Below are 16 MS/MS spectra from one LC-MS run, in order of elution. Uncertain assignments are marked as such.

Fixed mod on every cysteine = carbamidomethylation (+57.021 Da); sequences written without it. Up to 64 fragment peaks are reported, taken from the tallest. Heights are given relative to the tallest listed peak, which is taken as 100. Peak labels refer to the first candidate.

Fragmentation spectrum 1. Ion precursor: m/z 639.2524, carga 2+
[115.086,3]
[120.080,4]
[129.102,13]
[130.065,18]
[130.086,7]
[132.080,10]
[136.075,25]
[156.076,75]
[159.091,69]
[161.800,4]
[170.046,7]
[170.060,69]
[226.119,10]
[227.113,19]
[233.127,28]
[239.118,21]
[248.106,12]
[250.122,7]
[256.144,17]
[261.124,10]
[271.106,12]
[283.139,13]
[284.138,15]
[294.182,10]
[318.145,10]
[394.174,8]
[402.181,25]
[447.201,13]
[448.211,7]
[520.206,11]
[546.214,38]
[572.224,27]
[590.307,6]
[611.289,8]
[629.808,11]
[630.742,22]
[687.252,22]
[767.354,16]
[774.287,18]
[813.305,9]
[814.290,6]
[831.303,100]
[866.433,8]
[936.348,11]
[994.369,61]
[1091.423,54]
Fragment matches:
156.076: y1+ +H
227.113: y2+ +A
572.224: y5+ +GCQ
687.252: y6+ +D
774.287: y7+ +S
831.303: y8+ +G
994.369: y9+ +Y
1091.423: y10+ +P
546.214: y10++
284.138: b2+ +WP
447.201: b3+ +Y
256.144: a2+
630.742: precursor-NH3++
233.127: PY-CO internal
261.124: PY internal
318.145: PYG internal
520.206: PYGSD internal
136.075: immonium Y
159.091: immonium W
Proposed peptide: WPYGSDGCQAH, very strong, 99%
Theoretical neutral mass: 1276.4931 Da
Matched intensity: 65%

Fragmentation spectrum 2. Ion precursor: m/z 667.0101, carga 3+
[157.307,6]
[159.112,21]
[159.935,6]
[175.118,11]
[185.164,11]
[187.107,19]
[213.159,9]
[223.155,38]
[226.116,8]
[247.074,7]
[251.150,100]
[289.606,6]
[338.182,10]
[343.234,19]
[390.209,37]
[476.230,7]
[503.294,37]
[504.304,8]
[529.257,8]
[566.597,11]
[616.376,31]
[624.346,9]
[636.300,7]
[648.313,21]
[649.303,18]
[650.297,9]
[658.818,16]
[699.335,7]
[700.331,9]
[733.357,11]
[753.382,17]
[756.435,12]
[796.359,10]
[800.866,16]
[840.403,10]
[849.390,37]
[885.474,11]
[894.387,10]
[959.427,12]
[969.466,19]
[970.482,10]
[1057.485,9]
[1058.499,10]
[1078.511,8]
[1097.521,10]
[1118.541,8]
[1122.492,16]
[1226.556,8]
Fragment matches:
175.118: y1+ +R
390.209: y4+ +GGT
503.294: y5+ +L
616.376: y6+ +L
624.346: b6+
753.382: b7+ +E
969.466: b9+ +SE
476.230: b9-H2O++
Proposed peptide: GRPLAEESEQ[+0.9840]ERLLGGTR, moderate, 75% or GRPLAEESEQERLLGGTR as its M+1 isotope, very weak, 15%
Deamidation and a 13C precursor both add about 1 Da.

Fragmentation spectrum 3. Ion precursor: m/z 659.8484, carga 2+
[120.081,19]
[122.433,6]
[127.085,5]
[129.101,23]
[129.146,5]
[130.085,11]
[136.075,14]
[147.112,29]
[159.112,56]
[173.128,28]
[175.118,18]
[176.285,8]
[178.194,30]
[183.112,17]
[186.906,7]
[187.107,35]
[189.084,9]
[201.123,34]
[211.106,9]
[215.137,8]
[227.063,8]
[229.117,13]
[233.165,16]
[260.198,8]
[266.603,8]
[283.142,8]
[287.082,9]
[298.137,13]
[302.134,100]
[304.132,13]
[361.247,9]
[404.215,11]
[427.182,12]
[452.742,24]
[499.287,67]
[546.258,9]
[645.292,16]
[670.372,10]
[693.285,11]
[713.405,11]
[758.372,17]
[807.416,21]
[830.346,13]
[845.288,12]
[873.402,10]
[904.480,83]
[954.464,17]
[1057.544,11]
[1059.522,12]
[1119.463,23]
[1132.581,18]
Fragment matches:
147.112: y1+ +K
260.198: y2+ +I
670.372: y5+ +CHL
807.416: y6+ +H
404.215: y6++
904.480: y7+ +P
452.742: y7++
1132.581: y9+ +DL
187.107: b2+ +SV
302.134: b3+ +D
1059.522: b9+
129.101: y1-H2O+
130.085: y1-NH3+
159.112: a2+
201.123: DL-CO internal
229.117: DL internal
645.292: PHCHL internal
758.372: PHCHLI internal
Proposed peptide: SVDLPHCHLIK, very strong, 99%
Theoretical neutral mass: 1317.6863 Da
Matched intensity: 53%

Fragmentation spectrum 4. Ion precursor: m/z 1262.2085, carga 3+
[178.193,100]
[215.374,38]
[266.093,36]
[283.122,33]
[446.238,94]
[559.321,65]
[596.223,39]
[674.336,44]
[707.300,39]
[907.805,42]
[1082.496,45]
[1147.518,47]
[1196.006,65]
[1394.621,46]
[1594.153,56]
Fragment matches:
446.238: y4+
559.321: y5+ +L
674.336: y6+ +D
1394.621: b13+
1082.496: b21++
1196.006: b23-NH3++
Proposed peptide: ADVLEAHEAEAEEPEAGKSEAEDDEDEVDDLPSSR as its M+1 isotope, weak, 60%

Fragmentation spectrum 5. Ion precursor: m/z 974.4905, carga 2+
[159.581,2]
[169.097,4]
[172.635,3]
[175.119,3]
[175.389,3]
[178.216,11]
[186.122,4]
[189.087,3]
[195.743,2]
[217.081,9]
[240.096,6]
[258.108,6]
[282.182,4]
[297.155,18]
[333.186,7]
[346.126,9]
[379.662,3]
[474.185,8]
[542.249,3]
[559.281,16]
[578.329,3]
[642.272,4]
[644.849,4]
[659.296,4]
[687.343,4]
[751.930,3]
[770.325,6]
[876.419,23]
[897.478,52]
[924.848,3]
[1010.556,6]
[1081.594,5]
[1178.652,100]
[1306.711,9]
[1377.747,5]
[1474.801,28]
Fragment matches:
175.119: y1+ +R
333.186: y3+ +GT
559.281: y5+ +PE
687.343: y6+ +Q
897.478: y8+ +PI
1010.556: y9+ +L
1081.594: y10+ +A
1178.652: y11+ +P
1306.711: y12+ +Q
1377.747: y13+ +A
1474.801: y14+ +P
217.081: b2+ +SE
346.126: b3+ +E
474.185: b4+ +Q
642.272: b6+ +PA
770.325: b7+ +Q
542.249: y5-NH3+
644.849: y12-H2O++
189.087: a2+
169.097: PA internal
240.096: EQ-H2O internal
258.108: EQ internal
282.182: PAL internal
297.155: QPA internal
578.329: PAQPAL internal
Proposed peptide: SEEQPAQPALPIQPEGTR, very strong, 99%
Theoretical neutral mass: 1946.9698 Da
Matched intensity: 84%

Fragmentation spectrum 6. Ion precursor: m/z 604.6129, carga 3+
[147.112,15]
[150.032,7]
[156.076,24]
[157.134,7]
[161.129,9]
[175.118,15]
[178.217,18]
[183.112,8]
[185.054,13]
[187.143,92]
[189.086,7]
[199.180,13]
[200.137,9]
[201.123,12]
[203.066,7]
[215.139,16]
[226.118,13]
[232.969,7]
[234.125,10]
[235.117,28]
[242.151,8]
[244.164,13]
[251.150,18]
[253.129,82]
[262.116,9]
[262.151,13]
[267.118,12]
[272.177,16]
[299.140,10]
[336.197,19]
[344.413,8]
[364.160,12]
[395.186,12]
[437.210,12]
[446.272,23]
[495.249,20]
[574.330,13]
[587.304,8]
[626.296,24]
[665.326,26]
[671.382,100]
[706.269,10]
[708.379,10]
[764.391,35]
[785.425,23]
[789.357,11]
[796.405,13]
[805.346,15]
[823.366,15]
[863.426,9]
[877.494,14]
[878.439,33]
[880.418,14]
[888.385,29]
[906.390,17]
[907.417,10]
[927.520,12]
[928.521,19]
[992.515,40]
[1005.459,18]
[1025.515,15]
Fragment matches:
156.076: y1+ +H
253.129: y2+ +P
495.249: y4+ +LE
626.296: y5+ +M
789.357: y6+ +Y
395.186: y6++
823.366: b8+
235.117: y2-H2O+
364.160: y3-H2O+
706.269: b7-H2O+
805.346: b8-H2O+
906.390: b9-H2O+
1005.459: b10-H2O+
189.086: a2+
Proposed peptide: ESDSPHAVTVYMLEPH, strong, 90%
Theoretical neutral mass: 1810.8196 Da
Matched intensity: 26%

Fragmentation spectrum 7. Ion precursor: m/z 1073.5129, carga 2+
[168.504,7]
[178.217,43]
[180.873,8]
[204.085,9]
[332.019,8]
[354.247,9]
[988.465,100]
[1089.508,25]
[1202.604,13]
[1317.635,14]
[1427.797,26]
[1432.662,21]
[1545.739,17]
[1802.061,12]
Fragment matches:
988.465: y10+
1089.508: y11+ +T
1202.604: y12+ +L
1317.635: y13+ +D
1432.662: y14+ +D
1545.739: y15+ +L
Proposed peptide: ARSVDALDDLTPPSTAESGSR as its M+1 isotope, strong, 90%
Theoretical neutral mass: 2144.0346 Da
Matched intensity: 61%

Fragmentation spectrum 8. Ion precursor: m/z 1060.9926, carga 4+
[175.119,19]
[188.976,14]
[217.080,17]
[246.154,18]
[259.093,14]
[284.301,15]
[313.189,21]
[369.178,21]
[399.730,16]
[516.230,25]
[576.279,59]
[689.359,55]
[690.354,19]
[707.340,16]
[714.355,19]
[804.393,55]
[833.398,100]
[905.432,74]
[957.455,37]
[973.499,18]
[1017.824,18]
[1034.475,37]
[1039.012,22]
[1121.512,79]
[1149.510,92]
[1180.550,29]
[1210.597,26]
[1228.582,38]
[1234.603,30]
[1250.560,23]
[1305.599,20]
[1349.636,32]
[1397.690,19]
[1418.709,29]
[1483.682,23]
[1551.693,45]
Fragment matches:
175.119: y1+ +R
246.154: y2+ +A
576.279: y5+ +SNE
689.359: y6+ +I
804.393: y7+ +D
905.432: y8+ +T
1034.475: y9+ +E
1121.512: y10+ +S
1234.603: y11+ +L
1349.636: y12+ +D
1551.693: y14+ +SD
1180.550: y21++
516.230: b5+
957.455: b9+
1228.582: b12+ +PSS
1483.682: b15+ +PSA
369.178: b4-H2O+
217.080: SE internal
259.093: EE internal
313.189: PSK internal
Proposed peptide: LGSEEPSKEPSSPSAQ[+0.9840]LRDLDTHQVSDDLSETDISNEAR, weak, 50% or LGSEEPSKEPSSPSAQLRDLDTHQ[+0.9840]VSDDLSETDISNEAR, very weak, 35% or LGSEEPSKEPSSPSAQLRDLDTHQVSDDLSETDISNEAR as its M+1 isotope, very weak, 5%
Deamidation and a 13C precursor both add about 1 Da.

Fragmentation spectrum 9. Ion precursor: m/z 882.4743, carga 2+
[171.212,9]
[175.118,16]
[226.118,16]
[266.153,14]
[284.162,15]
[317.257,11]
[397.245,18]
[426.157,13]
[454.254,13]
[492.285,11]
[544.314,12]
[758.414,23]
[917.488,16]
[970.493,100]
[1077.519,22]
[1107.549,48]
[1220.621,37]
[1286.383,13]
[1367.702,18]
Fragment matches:
175.118: y1+ +R
758.414: y8+
970.493: y10+ +PD
1107.549: y11+ +H
1220.621: y12+ +L
1367.702: y13+ +F
284.162: b3+ +PSV
397.245: b4+ +L
544.314: b5+ +F
266.153: b3-H2O+
Proposed peptide: PSVLFLHPDLGVGGAER, strong, 90%
Theoretical neutral mass: 1762.9366 Da
Matched intensity: 71%

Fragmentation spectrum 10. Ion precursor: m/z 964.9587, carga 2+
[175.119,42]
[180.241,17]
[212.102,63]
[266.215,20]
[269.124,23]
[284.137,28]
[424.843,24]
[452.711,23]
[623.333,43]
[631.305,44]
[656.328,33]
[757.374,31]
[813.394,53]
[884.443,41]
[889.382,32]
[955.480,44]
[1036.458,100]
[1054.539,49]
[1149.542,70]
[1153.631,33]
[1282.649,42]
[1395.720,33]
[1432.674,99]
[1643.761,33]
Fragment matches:
175.119: y1+ +R
631.305: y5+
889.382: y7+ +EE
1036.458: y8+ +F
1149.542: y9+ +L
1432.674: y11+ +PW
Proposed peptide: RGAPN[+0.9840]PWLFEEPEETR, strong, 85%
Theoretical neutral mass: 1927.9064 Da
Matched intensity: 38%

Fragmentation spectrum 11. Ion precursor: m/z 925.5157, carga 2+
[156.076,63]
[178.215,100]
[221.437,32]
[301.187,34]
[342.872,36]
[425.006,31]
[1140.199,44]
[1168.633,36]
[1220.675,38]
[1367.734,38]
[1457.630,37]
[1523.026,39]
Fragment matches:
156.076: y1+ +H
1220.675: y10+
1367.734: y11+ +F
Proposed peptide: LIQQFLTLRPDQQLH, weak, 60%

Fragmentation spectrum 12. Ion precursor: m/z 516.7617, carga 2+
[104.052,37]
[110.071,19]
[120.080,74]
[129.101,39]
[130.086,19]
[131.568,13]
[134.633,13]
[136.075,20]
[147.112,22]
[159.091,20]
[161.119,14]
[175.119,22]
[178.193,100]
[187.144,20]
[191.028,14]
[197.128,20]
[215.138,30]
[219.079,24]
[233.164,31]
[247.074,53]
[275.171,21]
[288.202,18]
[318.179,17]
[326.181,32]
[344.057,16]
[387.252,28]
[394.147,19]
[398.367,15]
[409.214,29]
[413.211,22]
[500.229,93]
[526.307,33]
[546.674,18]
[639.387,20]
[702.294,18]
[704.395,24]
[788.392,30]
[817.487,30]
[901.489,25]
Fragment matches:
326.181: y3+ +HAV
413.211: y4+ +S
526.307: y5+ +L
639.387: y6+ +I
901.489: y8+ +DF
247.074: b2+ +MD
394.147: b3+ +F
219.079: a2+
104.052: immonium M
110.071: immonium H
120.080: immonium F
Proposed peptide: MDFILSHAV, very strong, 99%
Theoretical neutral mass: 1031.5110 Da
Matched intensity: 32%

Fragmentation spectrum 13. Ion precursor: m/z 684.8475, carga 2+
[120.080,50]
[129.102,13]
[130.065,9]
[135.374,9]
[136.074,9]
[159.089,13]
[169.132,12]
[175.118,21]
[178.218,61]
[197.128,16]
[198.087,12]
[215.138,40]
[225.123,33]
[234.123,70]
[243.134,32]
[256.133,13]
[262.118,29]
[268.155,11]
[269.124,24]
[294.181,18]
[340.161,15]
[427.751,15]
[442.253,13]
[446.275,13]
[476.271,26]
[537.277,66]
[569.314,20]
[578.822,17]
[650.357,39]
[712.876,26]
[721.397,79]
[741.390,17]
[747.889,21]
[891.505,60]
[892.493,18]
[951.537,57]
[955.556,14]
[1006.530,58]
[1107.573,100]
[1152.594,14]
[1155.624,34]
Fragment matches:
175.118: y1+ +R
537.277: y5+
650.357: y6+ +I
721.397: y7+ +A
891.505: y9+ +GL
1006.530: y10+ +D
1107.573: y11+ +T
262.118: b2+ +NF
234.123: a2+
120.080: immonium F
Proposed peptide: NFTDGLAIGASFR, very strong, 99%
Theoretical neutral mass: 1367.6834 Da
Matched intensity: 47%

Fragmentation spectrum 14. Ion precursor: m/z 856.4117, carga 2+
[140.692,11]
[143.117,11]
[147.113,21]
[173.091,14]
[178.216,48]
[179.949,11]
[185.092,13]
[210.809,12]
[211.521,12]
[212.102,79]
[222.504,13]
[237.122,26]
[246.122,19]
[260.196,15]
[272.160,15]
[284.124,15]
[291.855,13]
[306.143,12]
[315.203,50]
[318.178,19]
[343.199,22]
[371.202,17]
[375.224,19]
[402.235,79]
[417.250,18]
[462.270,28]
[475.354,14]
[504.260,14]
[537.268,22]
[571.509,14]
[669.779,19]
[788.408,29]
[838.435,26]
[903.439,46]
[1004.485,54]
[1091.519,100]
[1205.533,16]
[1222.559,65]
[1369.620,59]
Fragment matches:
147.113: y1+ +K
260.196: y2+ +L
375.224: y3+ +D
504.260: y4+ +E
788.408: y7+ +GNL
903.439: y8+ +N[+0.9840]
1004.485: y9+ +T
1091.519: y10+ +S
1222.559: y11+ +M
1369.620: y12+ +F
173.091: b2+ +AT
343.199: b4+ +GL
537.268: y10-H2O++
1205.533: y11-NH3+
212.102: b3-H2O+
315.203: a4+
272.160: TGL internal
318.178: GLF internal
Proposed peptide: ATGLFMSTN[+0.9840]GNLEDLK, very strong, 98%
Theoretical neutral mass: 1710.8135 Da
Matched intensity: 61%

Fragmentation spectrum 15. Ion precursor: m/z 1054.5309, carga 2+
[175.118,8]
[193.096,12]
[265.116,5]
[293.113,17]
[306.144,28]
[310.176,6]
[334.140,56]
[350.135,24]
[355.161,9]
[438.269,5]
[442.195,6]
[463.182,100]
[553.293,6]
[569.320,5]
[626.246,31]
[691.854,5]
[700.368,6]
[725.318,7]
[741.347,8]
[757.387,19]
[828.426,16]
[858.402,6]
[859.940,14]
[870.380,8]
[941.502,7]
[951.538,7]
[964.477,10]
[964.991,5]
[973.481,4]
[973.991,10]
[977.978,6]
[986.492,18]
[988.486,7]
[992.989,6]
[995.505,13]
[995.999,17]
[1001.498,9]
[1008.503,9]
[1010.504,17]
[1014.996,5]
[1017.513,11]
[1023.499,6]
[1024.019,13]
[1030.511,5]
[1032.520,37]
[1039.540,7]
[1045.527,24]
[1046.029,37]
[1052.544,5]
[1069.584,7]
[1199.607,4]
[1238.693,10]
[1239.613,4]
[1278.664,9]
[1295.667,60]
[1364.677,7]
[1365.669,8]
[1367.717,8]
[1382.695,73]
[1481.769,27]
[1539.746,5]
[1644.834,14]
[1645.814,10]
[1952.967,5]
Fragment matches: no ion series assigned
Proposed peptide: unidentified

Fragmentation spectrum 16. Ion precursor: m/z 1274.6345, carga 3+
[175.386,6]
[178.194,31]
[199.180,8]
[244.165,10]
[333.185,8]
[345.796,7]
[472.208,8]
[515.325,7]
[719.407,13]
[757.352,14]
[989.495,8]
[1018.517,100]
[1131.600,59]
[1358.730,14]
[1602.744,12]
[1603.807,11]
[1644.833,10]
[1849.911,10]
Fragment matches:
244.165: y2+ +PK
719.407: y7+
1018.517: y10+ +PSD
1131.600: y11+ +L
1358.730: y13+ +NI
989.495: b17++
199.180: a2+
Proposed peptide: LLERVFVHGDDLSGFYQ[+0.9840]EIDENILPSDFGGTLPK, very weak, 35% or LLERVFVHGDDLSGFYQEIDENILPSDFGGTLPK as its M+1 isotope, very weak, 20%
Deamidation and a 13C precursor both add about 1 Da.

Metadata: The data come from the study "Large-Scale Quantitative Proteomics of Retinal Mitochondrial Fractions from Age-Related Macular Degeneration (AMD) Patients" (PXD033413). Sample: Homo sapiens. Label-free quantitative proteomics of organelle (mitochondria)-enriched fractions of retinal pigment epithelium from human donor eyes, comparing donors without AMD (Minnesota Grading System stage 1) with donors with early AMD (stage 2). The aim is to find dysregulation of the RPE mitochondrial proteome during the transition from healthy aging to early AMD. Sample conditions: material: retinal pigment epithelium, organelle-enriched fraction; clinical group: no AMD (Minnesota Grading System stage 1). Enzymatic digestion was performed using trypsin. Spectra from Orbitrap Fusion Lumos.